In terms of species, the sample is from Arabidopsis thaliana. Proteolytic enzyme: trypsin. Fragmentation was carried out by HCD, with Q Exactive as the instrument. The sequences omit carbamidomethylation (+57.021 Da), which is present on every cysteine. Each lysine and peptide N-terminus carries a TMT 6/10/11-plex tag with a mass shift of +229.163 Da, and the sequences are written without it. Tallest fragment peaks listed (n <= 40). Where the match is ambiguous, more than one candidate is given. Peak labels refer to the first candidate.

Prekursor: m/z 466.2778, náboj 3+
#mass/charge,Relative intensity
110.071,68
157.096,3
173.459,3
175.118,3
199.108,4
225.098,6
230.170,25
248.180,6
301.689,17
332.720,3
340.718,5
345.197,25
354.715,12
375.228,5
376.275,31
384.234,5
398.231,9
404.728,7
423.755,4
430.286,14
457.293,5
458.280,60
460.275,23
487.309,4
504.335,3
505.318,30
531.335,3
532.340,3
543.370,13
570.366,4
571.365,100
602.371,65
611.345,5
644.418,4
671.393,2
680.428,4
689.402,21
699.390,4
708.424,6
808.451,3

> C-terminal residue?
Lysine, symbol K.

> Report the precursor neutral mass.
The m/z less the proton mass (1.00728), all multiplied by 3, is 1395.812 Da.

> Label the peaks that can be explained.
ion	m/z
y1	376.275
y2	505.318
y3	602.371
y3 2+	301.689
y4	689.402
b1	345.197
b2	458.280
b3	571.365
b4	708.424
b4 2+	354.715
b5 2+	398.231
y2-H2O	487.309
y4-H2O	671.393
y5-H2O	808.451
y5-H2O 2+	404.728
a2	430.286
a3	543.370
a4	680.428
precursor-H2O 3+	460.275
internal HS	225.098
Imm-H	110.071
intact tag	230.170

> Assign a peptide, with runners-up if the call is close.
1. DIIHSPEK: 0.99